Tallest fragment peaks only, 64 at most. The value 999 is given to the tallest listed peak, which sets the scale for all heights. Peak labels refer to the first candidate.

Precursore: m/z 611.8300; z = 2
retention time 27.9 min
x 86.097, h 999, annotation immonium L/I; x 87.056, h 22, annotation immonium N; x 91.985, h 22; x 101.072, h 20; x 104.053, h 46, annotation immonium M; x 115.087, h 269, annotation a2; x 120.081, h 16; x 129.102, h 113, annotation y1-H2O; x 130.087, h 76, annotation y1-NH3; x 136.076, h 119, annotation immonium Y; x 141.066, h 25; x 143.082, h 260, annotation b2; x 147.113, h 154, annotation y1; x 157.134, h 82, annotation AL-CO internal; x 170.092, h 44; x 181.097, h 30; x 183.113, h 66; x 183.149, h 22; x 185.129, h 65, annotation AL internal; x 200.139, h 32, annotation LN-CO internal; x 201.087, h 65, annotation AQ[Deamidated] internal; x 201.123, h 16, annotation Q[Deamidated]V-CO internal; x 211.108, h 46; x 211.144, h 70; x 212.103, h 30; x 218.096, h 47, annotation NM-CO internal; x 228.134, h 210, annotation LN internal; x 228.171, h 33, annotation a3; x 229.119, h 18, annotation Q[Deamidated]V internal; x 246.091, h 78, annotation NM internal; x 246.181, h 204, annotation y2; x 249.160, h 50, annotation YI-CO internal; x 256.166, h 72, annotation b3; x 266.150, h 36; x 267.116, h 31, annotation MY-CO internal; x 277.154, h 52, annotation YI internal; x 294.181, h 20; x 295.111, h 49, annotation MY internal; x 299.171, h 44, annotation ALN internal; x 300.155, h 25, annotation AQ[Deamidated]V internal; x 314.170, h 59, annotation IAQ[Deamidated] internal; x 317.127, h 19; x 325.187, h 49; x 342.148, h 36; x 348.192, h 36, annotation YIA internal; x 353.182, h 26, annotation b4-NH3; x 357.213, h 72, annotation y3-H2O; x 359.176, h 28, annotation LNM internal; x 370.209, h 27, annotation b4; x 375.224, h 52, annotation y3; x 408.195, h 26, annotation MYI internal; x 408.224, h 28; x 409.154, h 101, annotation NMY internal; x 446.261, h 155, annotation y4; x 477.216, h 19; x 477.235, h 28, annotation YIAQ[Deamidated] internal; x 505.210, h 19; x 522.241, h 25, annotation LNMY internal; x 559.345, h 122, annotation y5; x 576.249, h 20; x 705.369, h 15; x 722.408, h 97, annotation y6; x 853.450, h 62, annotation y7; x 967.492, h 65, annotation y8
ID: AALNMYIAQ[Deamidated]VK
Confidence: 99%
PTMs: deamidation on Q9
Monoisotopic mass: 1221.6427 Da
Precursor error: +2.2 ppm
Bonds covered: 9 of 10
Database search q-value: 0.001
Measured neutral mass: 1221.645 Da
Order not shown by the fragments: none

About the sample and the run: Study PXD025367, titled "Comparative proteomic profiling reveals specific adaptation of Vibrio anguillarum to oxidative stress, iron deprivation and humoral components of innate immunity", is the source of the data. Recorded for this sample: organism: Vibrio anguillarum. Digestion: trypsin. Mass spectrometer Q Exactive, fragmentation HCD.